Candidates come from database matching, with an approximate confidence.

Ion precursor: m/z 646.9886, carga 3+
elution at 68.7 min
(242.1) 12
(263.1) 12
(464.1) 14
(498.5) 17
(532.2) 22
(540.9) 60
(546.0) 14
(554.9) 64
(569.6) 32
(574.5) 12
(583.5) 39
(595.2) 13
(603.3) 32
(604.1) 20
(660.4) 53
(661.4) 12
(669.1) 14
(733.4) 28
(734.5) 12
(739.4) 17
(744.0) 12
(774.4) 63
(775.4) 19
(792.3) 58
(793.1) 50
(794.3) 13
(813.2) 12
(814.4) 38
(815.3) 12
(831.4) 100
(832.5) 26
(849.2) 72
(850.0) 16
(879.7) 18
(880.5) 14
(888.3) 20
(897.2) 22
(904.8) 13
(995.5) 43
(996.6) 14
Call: GYIHYVFDLGNGPS(fo)LMK (very likely)
Calculated mass: 1937.9346 Da
Cleavages seen: 7 of 16
Order not shown by the fragments: G1-V6, F7-D8, P13-M16
Ions assigned: b8^2 = 498.5 | b9^2 = 554.9 | b10-H2O^2 = 574.5 | b10^2 = 583.5 | y5 = 603.3 | y6 = 660.4 | y6 M+1 = 661.4 | b12^2 = 669.1 | b6 = 733.4 | b6 M+1 = 734.5 | y7 = 774.4 | y7 M+1 = 775.4 | y8 or b15^2 = 831.4 | b16^2 = 897.2 | b8 = 995.5 | b8 M+1 = 996.6

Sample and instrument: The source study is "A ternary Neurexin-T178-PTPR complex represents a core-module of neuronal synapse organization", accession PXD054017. Organisms in this study: Mus musculus and Rattus norvegicus. Experimental condition: material: brain membrane fraction; treatment: affinity purification with anti-NRX1-3; method: Orbitrap Elite, CID top10. Proteins were digested with trypsin. Ion dissociation was performed by CID. The fragment scans are low resolution (about ±0.5 m/z).